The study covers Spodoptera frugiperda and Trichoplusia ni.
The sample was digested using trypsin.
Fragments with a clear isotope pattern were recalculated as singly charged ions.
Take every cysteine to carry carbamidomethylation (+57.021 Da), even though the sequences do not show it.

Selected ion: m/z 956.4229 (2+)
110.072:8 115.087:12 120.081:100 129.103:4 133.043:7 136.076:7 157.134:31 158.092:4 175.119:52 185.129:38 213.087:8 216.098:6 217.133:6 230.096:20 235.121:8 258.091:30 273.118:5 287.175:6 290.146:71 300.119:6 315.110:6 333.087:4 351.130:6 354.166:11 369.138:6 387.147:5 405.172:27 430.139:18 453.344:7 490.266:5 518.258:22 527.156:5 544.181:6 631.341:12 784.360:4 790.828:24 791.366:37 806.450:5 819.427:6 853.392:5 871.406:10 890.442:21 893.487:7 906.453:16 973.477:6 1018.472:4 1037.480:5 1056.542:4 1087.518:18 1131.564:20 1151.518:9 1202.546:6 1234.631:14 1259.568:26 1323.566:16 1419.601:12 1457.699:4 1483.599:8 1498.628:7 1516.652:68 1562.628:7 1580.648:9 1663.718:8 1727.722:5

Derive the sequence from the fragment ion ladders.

The 2+ precursor at m/z 956.4229 corresponds to a neutral mass of 1910.831 Da.

From the C-terminus, the y series, with water plus one proton (19.018) as its origin:
y1 175.119: +156.101 = R
y2 290.146: +115.027 = D
y3 405.172: +115.026 = D
y4 518.258: +113.086 = L/I
y5 631.341: +113.083 = L/I
y6 791.366: +160.025 = C(+57.02)
y7 890.442: +99.076 = V
y8 1037.480: +147.038 = M(+15.99)
y9 1151.518: +114.038 = N
y11 1323.566: +172.048 = a gap that may be D + G (this step gives no order)
y12 1483.599: +160.033 = C(+57.02)
y13 1580.648: +97.049 = P
y14 1727.722: +147.074 = F
Last y ion to MH+: 184.12 = a gap that may be A + L/I (this step gives no order)

Sequence with mass gaps: <gap 184.12>FPC<gap 172.048>NM(ox)VCLLDDR. Any L could be I.

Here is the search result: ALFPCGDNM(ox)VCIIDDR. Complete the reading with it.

184.12: AL, 184.121 by calculation
172.048: GD, 172.048 by calculation
Its calculated mass is 1910.832 Da, and the precursor gives 1910.831.

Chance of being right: 0.99
Annotation: immonium F at 120.081; immonium C(cam) at 133.043; a2 at 157.134; y1-NH3 at 158.092; y1 at 175.119; b2 at 185.129; internal PC-CO at 230.096; internal PC at 258.091; y2-NH3 at 273.118; y2 at 290.146; internal PCG at 315.110; internal CGD at 333.087; y3 at 405.172; internal PCGD at 430.139; y4 at 518.258; internal PCGDN at 544.181; y5 at 631.341; y13++ at 790.828; y6 at 791.366; y7 at 890.442; y8-CH4SO at 973.477; y8 at 1037.480; y9-CH4SO at 1087.518; y9 at 1151.518; y10-CH4SO at 1202.546; y11-CH4SO at 1259.568; y11 at 1323.566; y12-CH4SO at 1419.601; y12 at 1483.599; y13-CH4SO at 1516.652; y13-H2O at 1562.628; y13 at 1580.648; y14-CH4SO at 1663.718; y14 at 1727.722